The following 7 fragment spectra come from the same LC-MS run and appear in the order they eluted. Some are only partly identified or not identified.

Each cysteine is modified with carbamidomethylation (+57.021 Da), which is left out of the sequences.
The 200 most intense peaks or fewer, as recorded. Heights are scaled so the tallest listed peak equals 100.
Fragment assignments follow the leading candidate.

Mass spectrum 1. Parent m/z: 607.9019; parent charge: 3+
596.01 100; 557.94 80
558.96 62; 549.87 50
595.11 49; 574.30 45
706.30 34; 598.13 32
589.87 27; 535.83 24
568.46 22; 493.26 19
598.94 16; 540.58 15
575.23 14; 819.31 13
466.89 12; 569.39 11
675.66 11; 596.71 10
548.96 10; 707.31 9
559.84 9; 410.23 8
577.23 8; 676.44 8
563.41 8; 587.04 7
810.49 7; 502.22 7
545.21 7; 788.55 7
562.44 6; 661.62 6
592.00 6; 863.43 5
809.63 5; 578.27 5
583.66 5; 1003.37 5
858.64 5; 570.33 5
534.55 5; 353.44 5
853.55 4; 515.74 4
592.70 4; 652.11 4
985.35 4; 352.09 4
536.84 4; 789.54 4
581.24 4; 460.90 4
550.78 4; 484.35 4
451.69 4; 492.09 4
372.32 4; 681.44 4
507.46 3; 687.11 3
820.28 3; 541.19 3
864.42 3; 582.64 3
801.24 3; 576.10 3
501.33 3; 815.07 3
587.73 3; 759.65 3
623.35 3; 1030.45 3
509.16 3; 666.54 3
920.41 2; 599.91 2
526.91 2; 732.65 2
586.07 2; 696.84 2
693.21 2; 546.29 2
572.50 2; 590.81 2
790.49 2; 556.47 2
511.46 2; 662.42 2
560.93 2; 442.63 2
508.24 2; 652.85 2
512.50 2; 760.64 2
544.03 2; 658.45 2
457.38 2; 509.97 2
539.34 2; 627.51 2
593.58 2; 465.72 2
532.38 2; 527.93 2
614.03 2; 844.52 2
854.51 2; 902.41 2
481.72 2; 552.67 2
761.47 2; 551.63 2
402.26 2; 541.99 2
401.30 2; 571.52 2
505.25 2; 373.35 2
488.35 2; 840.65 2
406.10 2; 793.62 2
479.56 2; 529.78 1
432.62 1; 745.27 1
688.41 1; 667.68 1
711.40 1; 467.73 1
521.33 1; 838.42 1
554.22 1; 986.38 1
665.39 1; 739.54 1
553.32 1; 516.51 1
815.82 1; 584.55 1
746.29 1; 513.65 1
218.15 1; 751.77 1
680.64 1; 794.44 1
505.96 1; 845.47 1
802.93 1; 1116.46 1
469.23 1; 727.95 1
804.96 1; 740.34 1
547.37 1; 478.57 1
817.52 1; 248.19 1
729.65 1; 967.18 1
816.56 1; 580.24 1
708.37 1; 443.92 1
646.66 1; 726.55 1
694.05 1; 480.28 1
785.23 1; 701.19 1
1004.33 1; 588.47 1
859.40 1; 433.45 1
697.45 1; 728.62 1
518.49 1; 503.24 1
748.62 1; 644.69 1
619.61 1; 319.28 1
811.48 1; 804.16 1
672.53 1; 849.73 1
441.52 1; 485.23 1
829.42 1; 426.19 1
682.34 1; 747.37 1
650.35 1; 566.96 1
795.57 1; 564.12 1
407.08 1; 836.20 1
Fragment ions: 577.23 = y5 | 706.30 = y6 | 819.31 = y7 | 410.23 = y7^2 | 920.41 = y8 | 568.46 = y10^2 | 586.07 = b5 | 687.11 = b6 | 801.24 = b7 | 493.26 = b9-H2O^2 | 549.87 = b10-H2O^2 | 574.30 = b11-H3PO4^2 | 707.31 = y6 13C | 820.28 = y7 13C
Candidate peptides:
1. ESS[Phospho]DSTNTTIEDEDAK | 40%
2. ES[Phospho]SDSTNTTIEDEDAK | 35%
3. ESSDS[Phospho]TNTTIEDEDAK | 25%
Same sequence; the site is what is uncertain.

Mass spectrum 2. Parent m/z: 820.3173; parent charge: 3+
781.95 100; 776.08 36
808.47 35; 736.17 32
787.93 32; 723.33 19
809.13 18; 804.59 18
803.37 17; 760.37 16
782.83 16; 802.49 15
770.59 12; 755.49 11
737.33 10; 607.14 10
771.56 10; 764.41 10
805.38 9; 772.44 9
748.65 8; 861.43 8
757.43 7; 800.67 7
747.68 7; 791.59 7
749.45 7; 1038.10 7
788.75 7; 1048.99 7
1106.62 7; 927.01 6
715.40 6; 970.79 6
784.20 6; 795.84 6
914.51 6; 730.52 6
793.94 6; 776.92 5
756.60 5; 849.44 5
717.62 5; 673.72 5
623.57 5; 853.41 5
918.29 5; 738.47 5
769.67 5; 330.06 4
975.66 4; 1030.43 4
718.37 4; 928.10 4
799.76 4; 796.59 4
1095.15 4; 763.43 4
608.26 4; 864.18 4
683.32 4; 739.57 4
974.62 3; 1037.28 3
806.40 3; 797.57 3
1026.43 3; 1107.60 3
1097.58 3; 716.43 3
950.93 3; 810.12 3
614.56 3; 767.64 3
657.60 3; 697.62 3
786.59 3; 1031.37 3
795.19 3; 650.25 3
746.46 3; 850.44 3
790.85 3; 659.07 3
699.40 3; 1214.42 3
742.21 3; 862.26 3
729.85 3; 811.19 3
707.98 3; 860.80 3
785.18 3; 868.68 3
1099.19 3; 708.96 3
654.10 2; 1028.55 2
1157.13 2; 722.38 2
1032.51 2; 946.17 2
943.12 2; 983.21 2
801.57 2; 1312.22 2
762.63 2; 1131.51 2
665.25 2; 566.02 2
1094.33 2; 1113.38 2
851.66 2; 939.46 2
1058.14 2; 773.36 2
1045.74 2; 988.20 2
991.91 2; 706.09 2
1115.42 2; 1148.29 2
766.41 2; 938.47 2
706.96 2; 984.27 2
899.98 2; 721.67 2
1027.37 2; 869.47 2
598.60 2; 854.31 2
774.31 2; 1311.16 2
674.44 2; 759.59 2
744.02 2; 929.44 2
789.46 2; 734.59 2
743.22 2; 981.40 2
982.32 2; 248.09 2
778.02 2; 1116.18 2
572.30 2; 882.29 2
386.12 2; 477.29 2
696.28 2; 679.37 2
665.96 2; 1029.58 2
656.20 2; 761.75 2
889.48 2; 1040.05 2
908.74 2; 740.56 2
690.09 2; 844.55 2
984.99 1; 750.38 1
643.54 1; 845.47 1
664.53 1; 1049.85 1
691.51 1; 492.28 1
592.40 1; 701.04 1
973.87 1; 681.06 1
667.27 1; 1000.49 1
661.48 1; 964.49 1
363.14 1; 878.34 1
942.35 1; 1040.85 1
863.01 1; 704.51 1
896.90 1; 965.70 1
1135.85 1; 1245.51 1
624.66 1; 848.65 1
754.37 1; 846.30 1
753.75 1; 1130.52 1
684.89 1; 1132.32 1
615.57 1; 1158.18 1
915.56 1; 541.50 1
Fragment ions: 607.14 = y5 | 736.17 = y6 | 849.44 = y7 | 1030.43 = y8 | 1131.51 = y9 | 781.95 = y13^2 | 1026.43 = b9 | 1214.42 = b11 | 787.93 = prec-H3PO4^3 | 608.26 = y5 13C | 737.33 = y6 13C | 850.44 = y7 13C | 1027.37 = b9 13C | 1031.37 = y8 13C | 1132.32 = y9 13C
Candidate peptides:
1. NDGVKES[Phospho]SESTNTT[Phospho]IEDEDTK | 20%
2. NDGVKESS[Phospho]ESTNTT[Phospho]IEDEDTK | 15%
3. NDGVKESSES[Phospho]TNTT[Phospho]IEDEDTK | 10%
4. NDGVKES[Phospho]SESTNT[Phospho]TIEDEDTK | 10%
Same sequence; the site is what is uncertain.

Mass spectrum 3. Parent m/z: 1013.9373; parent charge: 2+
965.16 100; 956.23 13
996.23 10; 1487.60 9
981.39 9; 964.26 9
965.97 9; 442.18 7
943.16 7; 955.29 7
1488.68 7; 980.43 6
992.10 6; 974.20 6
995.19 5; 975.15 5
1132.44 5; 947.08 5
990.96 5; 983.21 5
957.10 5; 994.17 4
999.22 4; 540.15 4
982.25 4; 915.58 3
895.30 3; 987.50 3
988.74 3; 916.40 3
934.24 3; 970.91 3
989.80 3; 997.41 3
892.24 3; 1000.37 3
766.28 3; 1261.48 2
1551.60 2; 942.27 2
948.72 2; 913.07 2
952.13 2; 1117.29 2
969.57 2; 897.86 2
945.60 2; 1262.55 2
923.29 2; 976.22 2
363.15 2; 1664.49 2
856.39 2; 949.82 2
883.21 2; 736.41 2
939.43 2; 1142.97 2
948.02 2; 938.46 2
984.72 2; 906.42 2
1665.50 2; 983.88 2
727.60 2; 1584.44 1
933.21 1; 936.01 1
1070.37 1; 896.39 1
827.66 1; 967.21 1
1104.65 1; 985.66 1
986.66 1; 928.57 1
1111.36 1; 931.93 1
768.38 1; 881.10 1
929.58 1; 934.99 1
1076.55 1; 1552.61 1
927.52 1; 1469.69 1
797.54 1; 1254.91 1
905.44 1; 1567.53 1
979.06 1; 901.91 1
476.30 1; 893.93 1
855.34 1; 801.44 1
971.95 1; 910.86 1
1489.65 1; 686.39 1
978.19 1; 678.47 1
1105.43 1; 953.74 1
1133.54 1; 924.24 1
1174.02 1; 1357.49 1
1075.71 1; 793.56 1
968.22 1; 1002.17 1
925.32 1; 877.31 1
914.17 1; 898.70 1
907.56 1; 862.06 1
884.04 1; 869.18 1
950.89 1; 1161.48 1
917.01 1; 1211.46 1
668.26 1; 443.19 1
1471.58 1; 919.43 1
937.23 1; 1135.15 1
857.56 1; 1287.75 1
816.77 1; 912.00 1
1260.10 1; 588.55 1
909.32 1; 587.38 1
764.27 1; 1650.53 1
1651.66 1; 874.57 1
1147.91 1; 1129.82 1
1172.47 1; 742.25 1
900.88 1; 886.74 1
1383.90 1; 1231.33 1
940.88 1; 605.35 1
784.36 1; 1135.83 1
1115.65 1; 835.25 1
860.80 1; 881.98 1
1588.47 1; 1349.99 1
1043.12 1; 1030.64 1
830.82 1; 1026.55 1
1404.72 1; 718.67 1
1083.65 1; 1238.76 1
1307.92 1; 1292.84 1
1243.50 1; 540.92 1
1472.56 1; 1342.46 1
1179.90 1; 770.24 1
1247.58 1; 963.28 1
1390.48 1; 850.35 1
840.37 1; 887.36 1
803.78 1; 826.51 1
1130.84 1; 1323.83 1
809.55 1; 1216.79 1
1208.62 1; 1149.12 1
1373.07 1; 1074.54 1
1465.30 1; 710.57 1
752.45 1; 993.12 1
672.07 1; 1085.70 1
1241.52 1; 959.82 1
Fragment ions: 1132.44 = y10 | 1261.48 = y11 | 1487.60 = y13 | 913.07 = y15^2 | 540.15 = b4 | 766.28 = b6 | 895.30 = b7 | 952.13 = b8 | 1551.60 = b13 | 442.18 = b4-H3PO4 | 934.24 = b8-H2O | 981.39 = a9 | 965.16 = prec-H3PO4^2 | 443.19 = b4-H3PO4 13C | 896.39 = b7 13C | 1133.54 = y10 13C | 1262.55 = y11 13C | 1488.68 = y13 13C | 1552.61 = b13 13C
Candidate peptides:
1. TTRT[Phospho]PEEGGYSYEISEK | 65%
2. T[Phospho]TRTPEEGGYSYEISEK | 20%
3. TT[Phospho]RTPEEGGYSYEISEK | 10%
Same sequence; the site is what is uncertain.

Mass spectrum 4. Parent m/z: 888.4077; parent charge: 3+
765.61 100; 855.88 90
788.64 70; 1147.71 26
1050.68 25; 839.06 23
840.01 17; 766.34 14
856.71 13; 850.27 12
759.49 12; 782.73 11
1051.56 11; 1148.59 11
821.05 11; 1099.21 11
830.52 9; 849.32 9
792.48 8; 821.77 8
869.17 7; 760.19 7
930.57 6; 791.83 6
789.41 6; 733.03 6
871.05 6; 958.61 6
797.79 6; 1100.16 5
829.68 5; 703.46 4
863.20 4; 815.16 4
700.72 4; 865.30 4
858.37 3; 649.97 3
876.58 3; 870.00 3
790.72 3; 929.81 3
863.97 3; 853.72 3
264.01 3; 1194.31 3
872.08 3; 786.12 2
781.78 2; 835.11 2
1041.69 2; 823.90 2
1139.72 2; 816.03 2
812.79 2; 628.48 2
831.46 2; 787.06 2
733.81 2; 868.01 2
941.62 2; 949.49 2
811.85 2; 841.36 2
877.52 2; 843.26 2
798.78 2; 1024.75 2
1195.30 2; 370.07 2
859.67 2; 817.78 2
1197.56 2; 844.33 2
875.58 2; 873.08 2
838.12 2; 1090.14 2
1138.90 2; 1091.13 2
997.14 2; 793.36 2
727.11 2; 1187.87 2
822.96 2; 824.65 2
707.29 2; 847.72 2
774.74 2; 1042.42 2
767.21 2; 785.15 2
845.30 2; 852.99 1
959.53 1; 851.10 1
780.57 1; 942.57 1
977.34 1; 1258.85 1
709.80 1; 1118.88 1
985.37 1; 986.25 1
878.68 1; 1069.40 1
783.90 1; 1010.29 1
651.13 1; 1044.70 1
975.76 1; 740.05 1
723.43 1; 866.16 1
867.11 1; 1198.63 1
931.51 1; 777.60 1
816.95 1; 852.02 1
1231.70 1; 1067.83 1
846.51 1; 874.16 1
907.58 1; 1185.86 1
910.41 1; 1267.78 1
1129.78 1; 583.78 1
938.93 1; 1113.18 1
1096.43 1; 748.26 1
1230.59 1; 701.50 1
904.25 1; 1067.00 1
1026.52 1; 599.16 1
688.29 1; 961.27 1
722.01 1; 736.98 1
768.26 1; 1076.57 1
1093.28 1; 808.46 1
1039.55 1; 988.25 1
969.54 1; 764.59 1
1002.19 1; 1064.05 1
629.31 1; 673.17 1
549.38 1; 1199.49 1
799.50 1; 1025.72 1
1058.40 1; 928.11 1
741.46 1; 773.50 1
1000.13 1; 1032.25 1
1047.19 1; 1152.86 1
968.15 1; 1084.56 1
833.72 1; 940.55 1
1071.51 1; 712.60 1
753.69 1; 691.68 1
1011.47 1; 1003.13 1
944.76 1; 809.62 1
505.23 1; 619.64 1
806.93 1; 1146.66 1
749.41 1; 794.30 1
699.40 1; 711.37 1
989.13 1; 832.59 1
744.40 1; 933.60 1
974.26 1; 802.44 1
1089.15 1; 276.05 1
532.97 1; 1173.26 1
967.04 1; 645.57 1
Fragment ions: 958.61 = y18^2 | 1050.68 = y20^2 | 1099.21 = y21^2 | 1147.71 = y22^2 | 765.61 = y22^3 | 821.05 = y23^3 | 782.73 = b16^2 | 759.49 = y22-H2O^3 | 839.06 = y24-H2O^3 or y24-NH3^3 | 855.88 = prec-H3PO4^3
Candidate peptides:
1. MAS[Phospho]PPPSGPPSAAHTPFHQSPVEEK | 98%

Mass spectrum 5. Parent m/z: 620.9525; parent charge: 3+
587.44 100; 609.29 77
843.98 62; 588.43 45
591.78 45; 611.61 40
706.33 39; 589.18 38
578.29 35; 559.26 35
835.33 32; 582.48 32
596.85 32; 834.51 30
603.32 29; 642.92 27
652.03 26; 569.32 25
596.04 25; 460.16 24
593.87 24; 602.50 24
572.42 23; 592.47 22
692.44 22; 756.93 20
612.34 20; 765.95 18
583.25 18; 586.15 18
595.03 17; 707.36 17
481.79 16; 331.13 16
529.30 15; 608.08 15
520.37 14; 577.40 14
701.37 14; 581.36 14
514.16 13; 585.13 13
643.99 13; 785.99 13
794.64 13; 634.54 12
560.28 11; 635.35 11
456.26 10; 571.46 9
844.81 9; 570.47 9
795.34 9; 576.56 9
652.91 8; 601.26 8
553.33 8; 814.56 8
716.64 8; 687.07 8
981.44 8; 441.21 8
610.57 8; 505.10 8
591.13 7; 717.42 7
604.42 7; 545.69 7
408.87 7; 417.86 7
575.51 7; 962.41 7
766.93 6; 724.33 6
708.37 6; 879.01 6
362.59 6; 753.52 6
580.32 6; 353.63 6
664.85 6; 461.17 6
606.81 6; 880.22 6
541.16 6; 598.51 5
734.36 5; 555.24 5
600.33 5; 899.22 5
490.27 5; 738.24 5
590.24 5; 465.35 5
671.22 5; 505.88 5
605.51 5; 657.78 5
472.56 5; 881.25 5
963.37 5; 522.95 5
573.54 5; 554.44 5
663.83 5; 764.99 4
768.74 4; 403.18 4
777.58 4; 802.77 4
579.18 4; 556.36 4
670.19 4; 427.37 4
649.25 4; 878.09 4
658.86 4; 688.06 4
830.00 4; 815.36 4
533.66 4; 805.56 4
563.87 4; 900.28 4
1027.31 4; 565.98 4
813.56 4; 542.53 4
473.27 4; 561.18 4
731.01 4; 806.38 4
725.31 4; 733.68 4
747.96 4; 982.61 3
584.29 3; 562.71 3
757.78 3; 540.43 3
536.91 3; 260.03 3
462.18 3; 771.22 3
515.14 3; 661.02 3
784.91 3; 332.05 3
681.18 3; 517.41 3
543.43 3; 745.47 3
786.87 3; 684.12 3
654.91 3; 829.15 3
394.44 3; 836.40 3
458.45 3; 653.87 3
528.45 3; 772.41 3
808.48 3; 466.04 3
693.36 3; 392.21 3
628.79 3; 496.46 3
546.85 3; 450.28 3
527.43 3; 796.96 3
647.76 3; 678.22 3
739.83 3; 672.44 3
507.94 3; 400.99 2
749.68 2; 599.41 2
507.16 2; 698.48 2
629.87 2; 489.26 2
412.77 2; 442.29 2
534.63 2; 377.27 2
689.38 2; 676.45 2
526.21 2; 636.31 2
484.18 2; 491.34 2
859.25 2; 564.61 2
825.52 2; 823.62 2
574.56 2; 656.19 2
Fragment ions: 331.13 = y3 | 460.16 = y4 | 559.26 = y5 | 706.33 = y6 | 834.51 = y7 | 962.41 = y8 | 481.79 = y8^2 | 771.22 = b7 | 1027.31 = b9 | 514.16 = b9^2 | 578.29 = b10^2 | 701.37 = b12^2 | 765.95 = b13^2 | 843.98 = b15^2 | 587.44 = y10-H3PO4^2 | 529.30 = b10-H3PO4^2 | 692.44 = b12-H2O^2 | 756.93 = b13-H2O^2 | 794.64 = b14^2 or b15-H3PO4^2 | 461.17 = y4 13C | 560.28 = y5 13C | 707.36 = y6 13C | 963.37 = y8 13C
Candidate peptides:
1. RTSMGGT[Phospho]QQQFVEGVR | 60%
2. RTS[Phospho]MGGTQQQFVEGVR | 25%
3. RT[Phospho]SMGGTQQQFVEGVR | 15%
Same sequence; the site is what is uncertain.

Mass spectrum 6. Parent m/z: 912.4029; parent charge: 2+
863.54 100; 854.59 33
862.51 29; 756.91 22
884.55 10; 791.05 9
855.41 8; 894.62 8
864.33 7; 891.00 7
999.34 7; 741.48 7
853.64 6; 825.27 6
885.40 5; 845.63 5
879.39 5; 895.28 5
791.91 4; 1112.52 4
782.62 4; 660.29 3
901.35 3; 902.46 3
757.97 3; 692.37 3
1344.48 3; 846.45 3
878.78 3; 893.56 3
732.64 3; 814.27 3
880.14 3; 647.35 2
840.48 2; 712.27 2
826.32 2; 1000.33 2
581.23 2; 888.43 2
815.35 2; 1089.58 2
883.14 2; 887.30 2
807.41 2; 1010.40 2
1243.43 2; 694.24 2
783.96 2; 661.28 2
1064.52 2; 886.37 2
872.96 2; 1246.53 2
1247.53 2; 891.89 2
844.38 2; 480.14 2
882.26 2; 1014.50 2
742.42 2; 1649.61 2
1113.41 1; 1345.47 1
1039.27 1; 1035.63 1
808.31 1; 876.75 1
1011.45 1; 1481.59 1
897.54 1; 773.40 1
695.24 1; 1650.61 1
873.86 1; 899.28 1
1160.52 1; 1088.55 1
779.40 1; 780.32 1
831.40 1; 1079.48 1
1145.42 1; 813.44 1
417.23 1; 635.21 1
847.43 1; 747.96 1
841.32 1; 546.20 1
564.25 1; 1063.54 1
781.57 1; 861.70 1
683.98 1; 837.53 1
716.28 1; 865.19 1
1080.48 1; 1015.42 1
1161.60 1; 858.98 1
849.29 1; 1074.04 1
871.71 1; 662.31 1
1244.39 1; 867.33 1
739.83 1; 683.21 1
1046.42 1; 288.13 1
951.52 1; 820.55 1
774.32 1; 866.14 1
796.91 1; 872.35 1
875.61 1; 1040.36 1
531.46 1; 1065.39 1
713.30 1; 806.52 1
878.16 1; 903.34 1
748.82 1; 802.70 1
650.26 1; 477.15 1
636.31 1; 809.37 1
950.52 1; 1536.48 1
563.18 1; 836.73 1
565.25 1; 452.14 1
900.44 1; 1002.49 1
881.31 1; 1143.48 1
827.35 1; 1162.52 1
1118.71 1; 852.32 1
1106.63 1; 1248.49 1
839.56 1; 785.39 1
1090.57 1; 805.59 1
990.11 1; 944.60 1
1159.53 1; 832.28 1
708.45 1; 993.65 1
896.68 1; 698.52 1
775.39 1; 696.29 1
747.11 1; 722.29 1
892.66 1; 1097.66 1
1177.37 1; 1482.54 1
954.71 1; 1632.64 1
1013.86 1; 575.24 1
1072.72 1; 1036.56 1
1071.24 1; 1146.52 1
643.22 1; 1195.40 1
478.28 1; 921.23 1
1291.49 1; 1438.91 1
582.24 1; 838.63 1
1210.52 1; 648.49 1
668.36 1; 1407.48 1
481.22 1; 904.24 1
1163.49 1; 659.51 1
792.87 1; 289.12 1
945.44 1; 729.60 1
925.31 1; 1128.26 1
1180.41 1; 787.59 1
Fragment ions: 647.35 = y5 | 814.27 = y6 | 999.34 = y8 | 1112.52 = y9 | 1344.48 = y11 | 741.48 = y12^2 | 791.05 = y13^2 | 581.23 = b5 | 712.27 = b6 | 825.27 = b7 | 901.35 = y8-H3PO4 | 692.37 = y12-H3PO4^2 | 863.54 = prec-H3PO4^2 | 582.24 = b5 13C | 648.49 = y5 13C | 713.30 = b6 13C | 826.32 = b7 13C | 1000.33 = y8 13C | 1113.41 = y9 13C | 1345.47 = y11 13C
Candidate peptides:
1. NEVHTMLGQS[Phospho]TEEIR | 98%

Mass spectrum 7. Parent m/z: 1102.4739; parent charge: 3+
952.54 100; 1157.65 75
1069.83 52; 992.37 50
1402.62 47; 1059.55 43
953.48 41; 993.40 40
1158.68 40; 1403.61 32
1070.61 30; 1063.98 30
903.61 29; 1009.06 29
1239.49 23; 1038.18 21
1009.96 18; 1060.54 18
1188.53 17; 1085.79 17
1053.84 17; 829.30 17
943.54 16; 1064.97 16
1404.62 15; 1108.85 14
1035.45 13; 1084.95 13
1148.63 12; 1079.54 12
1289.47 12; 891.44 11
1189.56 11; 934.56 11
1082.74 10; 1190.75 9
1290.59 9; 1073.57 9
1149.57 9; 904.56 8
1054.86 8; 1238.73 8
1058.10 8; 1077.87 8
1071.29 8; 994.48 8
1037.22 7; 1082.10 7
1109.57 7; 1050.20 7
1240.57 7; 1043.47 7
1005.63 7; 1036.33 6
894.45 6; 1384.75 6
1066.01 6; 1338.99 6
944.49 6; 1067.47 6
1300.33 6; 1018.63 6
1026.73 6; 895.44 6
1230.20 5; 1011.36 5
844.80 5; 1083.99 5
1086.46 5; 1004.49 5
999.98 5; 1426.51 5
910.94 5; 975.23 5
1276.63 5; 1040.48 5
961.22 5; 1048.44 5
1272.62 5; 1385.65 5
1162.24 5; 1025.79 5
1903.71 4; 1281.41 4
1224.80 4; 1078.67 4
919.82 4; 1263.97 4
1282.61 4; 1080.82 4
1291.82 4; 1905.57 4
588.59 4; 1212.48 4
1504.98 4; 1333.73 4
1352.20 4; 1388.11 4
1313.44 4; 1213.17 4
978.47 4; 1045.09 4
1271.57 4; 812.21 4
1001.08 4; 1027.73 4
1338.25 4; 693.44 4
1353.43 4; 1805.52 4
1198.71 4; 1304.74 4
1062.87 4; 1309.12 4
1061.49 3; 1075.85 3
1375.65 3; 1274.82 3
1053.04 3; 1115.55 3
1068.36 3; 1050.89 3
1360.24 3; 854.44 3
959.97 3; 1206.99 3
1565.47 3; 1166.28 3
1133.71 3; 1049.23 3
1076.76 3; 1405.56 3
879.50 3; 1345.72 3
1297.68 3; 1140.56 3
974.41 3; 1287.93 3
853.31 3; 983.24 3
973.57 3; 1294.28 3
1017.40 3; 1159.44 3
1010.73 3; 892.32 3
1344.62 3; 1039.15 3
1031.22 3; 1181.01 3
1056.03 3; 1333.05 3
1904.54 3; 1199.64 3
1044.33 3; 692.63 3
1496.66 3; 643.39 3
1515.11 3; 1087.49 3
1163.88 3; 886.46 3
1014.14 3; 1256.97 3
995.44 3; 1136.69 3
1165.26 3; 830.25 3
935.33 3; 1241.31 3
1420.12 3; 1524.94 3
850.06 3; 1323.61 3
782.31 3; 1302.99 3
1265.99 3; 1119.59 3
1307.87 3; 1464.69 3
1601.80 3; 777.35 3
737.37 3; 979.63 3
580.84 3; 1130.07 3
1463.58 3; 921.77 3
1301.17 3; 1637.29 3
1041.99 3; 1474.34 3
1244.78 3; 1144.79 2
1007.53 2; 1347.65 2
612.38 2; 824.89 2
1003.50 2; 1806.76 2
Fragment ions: 777.35 = y11 | 891.44 = y13 | 978.47 = y14 | 1035.45 = y15 | 1903.71 = y25 | 952.54 = y25^2 | 1009.06 = y26^2 | 1059.55 = y27^2 | 1157.65 = y29^2 | 1239.49 = y30^2 | 829.30 = b6 | 992.37 = b7 | 1188.53 = b9 | 1289.47 = b10 | 1402.62 = b11 | 943.54 = y25-H2O^2 | 903.61 = y25-H3PO4^2 or y24^2 | 1108.85 = y28^2 or y29-H3PO4^2 | 1148.63 = y29-H2O^2 or y16-H2O | 1069.83 = prec-H3PO4^3 | 830.25 = b6 13C | 892.32 = y13 13C | 979.63 = y14 13C | 993.40 = b7 13C | 1036.33 = y15 13C | 1189.56 = b9 13C | 1290.59 = b10 13C | 1403.61 = b11 13C | 1904.54 = y25 13C
Candidate peptides:
1. HFTEQWYPVTLPTGSGGS[Phospho]GGMGSGGGGGSGGGSGGK | 55%
2. HFTEQWYPVTLPTGS[Phospho]GGSGGMGSGGGGGSGGGSGGK | 25%
3. HFTEQWYPVTLPT[Phospho]GSGGSGGMGSGGGGGSGGGSGGK | 5%
Same sequence; the site is what is uncertain.

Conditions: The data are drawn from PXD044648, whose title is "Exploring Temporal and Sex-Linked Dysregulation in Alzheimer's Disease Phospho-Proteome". Origin (species): Mus musculus. Global hippocampal phosphoproteome profiling of the 5XFAD familial Alzheimer's disease mouse model versus wild-type mice across three ages (three, six and nine months) with equal numbers of males and females. These runs belong to the nine-month time point. The sample: material: hippocampus; time: 9 months of age; extract: TiO2-enriched phosphopeptides. Digestion of the proteins employed trypsin. The instrument in this experiment was LTQ Orbitrap Elite; ions were fragmented by CID. Fragment tolerance: 0.5 m/z.